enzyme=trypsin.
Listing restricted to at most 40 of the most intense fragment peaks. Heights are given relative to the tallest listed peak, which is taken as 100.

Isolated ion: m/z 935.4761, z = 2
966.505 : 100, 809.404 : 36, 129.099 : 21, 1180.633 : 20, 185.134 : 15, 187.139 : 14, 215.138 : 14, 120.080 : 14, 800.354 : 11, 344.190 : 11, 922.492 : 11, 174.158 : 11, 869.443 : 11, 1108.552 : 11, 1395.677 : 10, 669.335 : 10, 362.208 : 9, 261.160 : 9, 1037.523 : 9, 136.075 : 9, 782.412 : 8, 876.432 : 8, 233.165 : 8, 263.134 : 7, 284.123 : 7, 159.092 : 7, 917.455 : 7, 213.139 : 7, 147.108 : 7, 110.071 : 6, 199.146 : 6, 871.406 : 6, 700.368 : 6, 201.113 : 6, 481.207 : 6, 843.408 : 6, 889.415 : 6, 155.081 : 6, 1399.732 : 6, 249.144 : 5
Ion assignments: F immonium 120.080 | Y immonium 136.075 | a2 233.165 | b2 261.160 | b3 362.208 | y7 809.404 | y8 922.492 | y9 1037.523 | y10 1108.552 | y13 1395.677
Rank 1: IFTISEAADIPSIDYSK (0.90)
Mods: none | Elemental formula: C85H132N18O29 | Bond coverage: 7 of 16 | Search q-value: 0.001 | Measured neutral mass: 1868.938 Da | Stretches of unproven order: I1-F2, S5-A7, P11-K17